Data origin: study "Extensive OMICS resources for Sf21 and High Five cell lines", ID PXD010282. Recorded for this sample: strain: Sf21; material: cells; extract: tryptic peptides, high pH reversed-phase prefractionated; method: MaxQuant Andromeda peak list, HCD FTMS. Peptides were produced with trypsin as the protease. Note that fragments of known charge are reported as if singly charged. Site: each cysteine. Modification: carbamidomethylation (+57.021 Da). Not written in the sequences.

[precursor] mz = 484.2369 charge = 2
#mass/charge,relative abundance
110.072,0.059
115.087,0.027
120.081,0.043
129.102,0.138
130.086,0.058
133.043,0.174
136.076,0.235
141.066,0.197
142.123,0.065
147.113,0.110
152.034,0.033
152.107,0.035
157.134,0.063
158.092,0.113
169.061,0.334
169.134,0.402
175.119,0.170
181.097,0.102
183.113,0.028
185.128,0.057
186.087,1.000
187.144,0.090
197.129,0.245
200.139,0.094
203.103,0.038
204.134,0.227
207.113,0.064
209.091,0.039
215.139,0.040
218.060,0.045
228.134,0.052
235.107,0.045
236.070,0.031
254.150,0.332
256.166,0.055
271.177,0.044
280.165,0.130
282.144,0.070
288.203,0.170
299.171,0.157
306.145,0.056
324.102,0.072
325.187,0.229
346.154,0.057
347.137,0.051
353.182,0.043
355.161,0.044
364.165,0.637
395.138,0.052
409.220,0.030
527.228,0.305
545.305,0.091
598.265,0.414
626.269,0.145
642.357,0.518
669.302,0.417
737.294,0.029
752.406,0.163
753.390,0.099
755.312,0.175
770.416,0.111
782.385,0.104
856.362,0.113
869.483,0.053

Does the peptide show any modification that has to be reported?
None.

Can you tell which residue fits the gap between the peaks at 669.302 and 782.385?
They sit 113.083 apart, and that matches leucine or isoleucine (L/I) (residue mass 113.084).

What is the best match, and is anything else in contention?
GQIMEYAR
Match confidence: 90%
Could also be: -

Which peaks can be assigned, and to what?
186.087 [b2], 669.302 [y5], 169.061 [b2-NH3], 136.076 [immonium Y], 175.119 [y1], 299.171 [b3], 158.092 [a2], 782.385 [y6], 282.144 [b3-NH3], 271.177 [a3], 409.220 [y3]

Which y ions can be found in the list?
y1, y3, y5 and y6.